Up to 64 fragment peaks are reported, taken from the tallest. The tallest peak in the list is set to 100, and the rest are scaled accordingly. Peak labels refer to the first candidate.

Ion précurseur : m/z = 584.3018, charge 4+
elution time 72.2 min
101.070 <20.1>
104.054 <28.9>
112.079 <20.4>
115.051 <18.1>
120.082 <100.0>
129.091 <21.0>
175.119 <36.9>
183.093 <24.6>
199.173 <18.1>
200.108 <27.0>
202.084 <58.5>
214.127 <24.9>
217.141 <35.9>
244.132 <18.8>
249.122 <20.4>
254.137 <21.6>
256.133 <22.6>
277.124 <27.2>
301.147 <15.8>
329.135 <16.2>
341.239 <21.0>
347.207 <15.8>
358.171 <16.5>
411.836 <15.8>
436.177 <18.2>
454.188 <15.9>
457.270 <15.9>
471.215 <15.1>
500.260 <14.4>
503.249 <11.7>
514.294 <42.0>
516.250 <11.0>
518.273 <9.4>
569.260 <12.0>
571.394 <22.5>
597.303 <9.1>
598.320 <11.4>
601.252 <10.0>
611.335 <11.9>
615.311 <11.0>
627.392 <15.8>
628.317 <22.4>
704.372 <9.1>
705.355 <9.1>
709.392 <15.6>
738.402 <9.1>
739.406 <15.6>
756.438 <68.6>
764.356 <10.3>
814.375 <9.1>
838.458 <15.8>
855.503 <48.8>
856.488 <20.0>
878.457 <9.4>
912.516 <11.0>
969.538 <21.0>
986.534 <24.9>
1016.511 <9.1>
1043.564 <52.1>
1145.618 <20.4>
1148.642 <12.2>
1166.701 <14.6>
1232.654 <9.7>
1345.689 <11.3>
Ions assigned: 627.392 y5 | 756.438 y6 +E | 855.503 y7 +V | 986.534 y8 +M | 1043.564 y9 +G | 1345.689 y12 +NST | 202.084 b2 +SN | 301.147 b3 +V | 615.311 b6 +VNT | 739.406 y6-17 | 969.538 y8-17 | 597.303 b6-18 | 101.070 immonium Q | 104.054 immonium M | 120.082 immonium F
ID: SNVVNTFVQNSTGMVELNRPK
Reliability: high
Modified residues: none
Molecular formula: C99H164N30O33S
Calculated mass: 2333.1798 Da
Explained intensity: 37%
Bond coverage: 9 of 20
Source protein: 3-hydroxyisobutyryl-CoA hydrolase (Cgl0919, Q8NRX2)
Position in protein: 2-22
Neutral mass: 2333.178 Da
Residues whose order the peaks leave open: S1-N2, V4-T6, F7-Q9, N10-T12, L17-K21

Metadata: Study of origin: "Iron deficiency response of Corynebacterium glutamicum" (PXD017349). Sampled organism(s): Corynebacterium glutamicum ATCC 13032. Cells disrupted by bead beating; soluble proteins digested in solution with trypsin; ultrafiltered through a 10 kDa filter; nanoLC-MS/MS shotgun (DDA) and SWATH-MS on a TripleTOF 6600. Conditions of this sample: strain: ATCC 13032; genotype: wild type; material: cells; medium: glucose minimal medium; time: late exponential phase; treatment: regular iron; dose: 36 µM iron. Protease for the digest: trypsin. These spectra were measured on TripleTOF 6600.